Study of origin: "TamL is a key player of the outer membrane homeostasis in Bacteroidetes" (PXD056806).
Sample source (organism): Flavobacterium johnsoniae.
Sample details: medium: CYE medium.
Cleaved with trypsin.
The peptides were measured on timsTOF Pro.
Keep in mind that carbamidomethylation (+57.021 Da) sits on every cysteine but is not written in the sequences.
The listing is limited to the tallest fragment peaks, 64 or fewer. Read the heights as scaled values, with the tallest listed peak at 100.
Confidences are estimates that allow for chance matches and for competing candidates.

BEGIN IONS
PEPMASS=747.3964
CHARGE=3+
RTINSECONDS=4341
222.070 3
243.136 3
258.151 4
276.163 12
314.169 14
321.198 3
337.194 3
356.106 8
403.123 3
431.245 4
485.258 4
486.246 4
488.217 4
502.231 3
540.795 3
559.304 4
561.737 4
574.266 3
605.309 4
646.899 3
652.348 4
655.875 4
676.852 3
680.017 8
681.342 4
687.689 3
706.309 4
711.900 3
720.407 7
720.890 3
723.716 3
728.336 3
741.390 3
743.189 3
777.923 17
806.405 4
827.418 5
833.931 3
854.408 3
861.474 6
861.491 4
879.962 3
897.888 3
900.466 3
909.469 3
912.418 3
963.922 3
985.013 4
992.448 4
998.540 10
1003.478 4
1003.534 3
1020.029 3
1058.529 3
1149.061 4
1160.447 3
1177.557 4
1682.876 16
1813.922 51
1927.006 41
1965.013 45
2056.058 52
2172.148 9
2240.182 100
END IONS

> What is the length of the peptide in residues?
The peptide is 19 residues long.

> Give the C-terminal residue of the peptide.
R = arginine.

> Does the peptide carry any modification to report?
Nope.

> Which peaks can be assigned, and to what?
276.163: y2 +TR, 861.491: y7, 431.245: y7++, 998.540: y8 +H, 655.875: y11++ +IAK, 720.407: y12++ +E, 777.923: y13++ +D, 1682.876: y14 +Q, 1813.922: y15 +M, 1927.006: y16 +I, 2056.058: y17 +E, 723.716: y18+++ +L, 314.169: b3 +ALE, 1965.013: b17, 258.151: y2-H2O, 711.900: y12-NH3++, 1020.029: y17-NH3++, 912.418: b8-H2O, 681.342: b12-H2O++, 741.390: precursor-H2O+++, 2240.182: precursor, 488.217: internal-IMQD, 502.231: internal-EIMQ

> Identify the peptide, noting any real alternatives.
ALEIMQDEIAKHPLFIDTR
Confidence: 99%